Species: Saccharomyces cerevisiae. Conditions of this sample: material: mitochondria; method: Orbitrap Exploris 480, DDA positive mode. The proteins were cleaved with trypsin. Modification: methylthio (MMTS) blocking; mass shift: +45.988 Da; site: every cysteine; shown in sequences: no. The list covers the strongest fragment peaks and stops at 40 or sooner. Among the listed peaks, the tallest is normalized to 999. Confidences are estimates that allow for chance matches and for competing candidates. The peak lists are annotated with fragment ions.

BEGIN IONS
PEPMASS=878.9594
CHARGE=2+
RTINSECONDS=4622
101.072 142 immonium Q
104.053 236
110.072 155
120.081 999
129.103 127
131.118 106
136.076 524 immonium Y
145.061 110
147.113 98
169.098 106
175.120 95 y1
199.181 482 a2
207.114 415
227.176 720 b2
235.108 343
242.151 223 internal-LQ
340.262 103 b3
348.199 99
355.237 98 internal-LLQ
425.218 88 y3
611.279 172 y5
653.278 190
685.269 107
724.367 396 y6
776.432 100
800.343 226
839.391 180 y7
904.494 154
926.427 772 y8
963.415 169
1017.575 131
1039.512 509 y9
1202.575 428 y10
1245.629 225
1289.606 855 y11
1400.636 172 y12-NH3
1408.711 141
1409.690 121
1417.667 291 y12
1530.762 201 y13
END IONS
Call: ILLQSYISDLGEYSR (secure, 99%)
Mods: none
Chemical formula: C79H125N19O26
Monoisotopic mass: 1755.9043 Da
Precursor mass error: -0.0 ppm
Bond coverage: 11 of 14
Protein's organism: Saccharomyces cerevisiae
Observed mass: 1755.904 Da
Residues the ladder does not order: G11-E12, Y13-S14